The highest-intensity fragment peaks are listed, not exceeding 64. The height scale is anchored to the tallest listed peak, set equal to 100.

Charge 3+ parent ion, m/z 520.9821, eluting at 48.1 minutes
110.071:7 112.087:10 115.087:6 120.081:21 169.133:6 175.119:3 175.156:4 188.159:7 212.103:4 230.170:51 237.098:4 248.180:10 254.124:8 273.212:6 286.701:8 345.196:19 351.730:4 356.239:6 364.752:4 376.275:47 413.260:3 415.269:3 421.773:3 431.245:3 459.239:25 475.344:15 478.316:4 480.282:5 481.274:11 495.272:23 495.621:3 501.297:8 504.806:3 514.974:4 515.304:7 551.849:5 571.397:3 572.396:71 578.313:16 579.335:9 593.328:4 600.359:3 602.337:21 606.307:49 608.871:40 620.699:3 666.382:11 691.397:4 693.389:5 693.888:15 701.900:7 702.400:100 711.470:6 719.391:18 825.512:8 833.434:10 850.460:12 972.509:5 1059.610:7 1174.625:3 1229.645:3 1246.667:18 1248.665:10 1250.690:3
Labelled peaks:
imm. R-NH3	112.087
imm. F	120.081
tag ion	230.170
y3++	286.701
b1	345.196
y4-NH3++	356.239
y4++	364.752
y1	376.275
y5-NH3++	413.260
y5++	421.773
a2	431.245
b2	459.239
y2	475.344
y6++	478.316
b6++	495.272
precursor-H2O+++	514.974
precursor-NH3+++	515.304
y7++	551.849
y3	572.396
a3	578.313
b8++	593.328
y8-NH3++	600.359
b3	606.307
y8++	608.871
a4	691.397
y4-NH3	711.470
b4	719.391
y5-NH3	825.512
b5	833.434
b6-NH3	972.509
Rank 1: [+229.1629]-DNFINRPVK[+229.1629], 99%
Mods: a TMT 6/10/11-plex tag on the N-terminus and a TMT 6/10/11-plex tag on K9; Monoisotopic mass: 1559.9190 Da; Precursor error: +3.5 ppm; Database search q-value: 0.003; Taxon: Escherichia coli

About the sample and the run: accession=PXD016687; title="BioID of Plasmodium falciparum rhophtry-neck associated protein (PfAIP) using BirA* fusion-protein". Species: Plasmodium falciparum. Sample details: material: schizont-infected erythrocytes; genotype: PfAIP-2xFKBP-GFP with mCherry-FRB-BirA* ligase; extract: streptavidin enrichment of biotinylated proteins; method: TMT labelling, nanoLC-MS/MS Q Exactive Plus, positive DDA; mixed samples: rapalog-treated and untreated. The digest was prepared with trypsin.